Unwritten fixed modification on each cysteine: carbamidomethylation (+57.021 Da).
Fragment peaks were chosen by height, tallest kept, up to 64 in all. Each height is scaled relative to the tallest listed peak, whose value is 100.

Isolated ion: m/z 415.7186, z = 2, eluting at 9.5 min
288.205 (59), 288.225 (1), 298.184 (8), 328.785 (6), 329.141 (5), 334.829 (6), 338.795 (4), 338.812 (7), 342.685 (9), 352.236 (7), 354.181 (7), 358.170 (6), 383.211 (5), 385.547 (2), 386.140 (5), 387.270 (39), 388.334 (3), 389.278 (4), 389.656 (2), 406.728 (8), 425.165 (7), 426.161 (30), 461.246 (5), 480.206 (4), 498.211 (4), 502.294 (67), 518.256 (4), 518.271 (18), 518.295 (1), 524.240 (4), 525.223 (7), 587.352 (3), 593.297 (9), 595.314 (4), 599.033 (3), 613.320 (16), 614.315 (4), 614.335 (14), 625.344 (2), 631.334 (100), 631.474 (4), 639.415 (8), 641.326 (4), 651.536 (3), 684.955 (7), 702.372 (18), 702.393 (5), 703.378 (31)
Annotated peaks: 288.205 y2, 329.141 b3, 342.685 y6-17^2+, 387.270 y3, 426.161 b4-18, 502.294 y4, 525.223 b5-18
Best candidate: EQADVLR
Match confidence: fair, 75%
Competing matches: anything else - speculative, 25%
Measured neutral mass: 829.423 Da

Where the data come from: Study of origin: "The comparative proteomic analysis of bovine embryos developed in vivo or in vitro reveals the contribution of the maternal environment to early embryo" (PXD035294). The sample was sourced from Bos taurus. The digestion used trypsin. Tandem mass spectra were obtained on timsTOF.